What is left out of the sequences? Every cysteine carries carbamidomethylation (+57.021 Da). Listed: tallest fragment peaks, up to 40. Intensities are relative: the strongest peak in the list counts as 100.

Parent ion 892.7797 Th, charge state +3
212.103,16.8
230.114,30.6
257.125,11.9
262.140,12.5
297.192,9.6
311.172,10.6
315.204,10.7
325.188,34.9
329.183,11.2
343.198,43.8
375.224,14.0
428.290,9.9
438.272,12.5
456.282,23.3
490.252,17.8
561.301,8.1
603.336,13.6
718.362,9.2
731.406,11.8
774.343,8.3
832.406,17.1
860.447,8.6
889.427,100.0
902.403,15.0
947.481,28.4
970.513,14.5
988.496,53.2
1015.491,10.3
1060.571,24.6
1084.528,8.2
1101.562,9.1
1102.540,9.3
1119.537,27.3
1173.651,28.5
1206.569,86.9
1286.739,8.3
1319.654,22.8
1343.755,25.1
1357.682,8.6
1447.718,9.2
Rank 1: GATLIGSGIEAMQQISMVGNDLDLDK (99%)
Modifications: none; Mass error: +1.0 ppm; Matched intensity: 73%; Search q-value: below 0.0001; Precursor neutral mass: 2675.317 Da; Residues whose order the peaks leave open: G1-T3, G6-A11, D25-K26
Peaks accounted for:
| m/z | ion |
|---|---|
| 889.427 | y8 |
| 1206.569 | y11 |
| 988.496 | y9 |
| 343.198 | b4 |
| 325.188 | b4-18 |
| 230.114 | b3 |
| 1119.537 | y10 |
| 456.282 | b5 |
| 1319.654 | y12 |
| 490.252 | y4 |
| 832.406 | y7 |
| 212.103 | b3-18 |
| 970.513 | b11 |
| 375.224 | y3 |
| 603.336 | y5 |
| 262.140 | y2 |
| 438.272 | b5-18 |
| 257.125 | int QQ |
| 315.204 | a4 |
| 428.290 | a5 |
| 718.362 | y6 |
| 1447.718 | y13 |
| 1101.562 | b12 |
| 1357.682 | b14 |
Likely also present: SAIGLGILLSEGIGDTLR [z=2] - b4 329.183, y5 561.301, y7 731.406, y8 860.447, y9 947.481, y10 1060.571, y11 1173.651, y12 1286.739, y13 1343.755

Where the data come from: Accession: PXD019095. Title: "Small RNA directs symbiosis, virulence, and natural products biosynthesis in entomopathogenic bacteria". The sample originates from Photorhabdus laumondii. Proteolysis was carried out with trypsin. What were the spectra measured on? Q Exactive.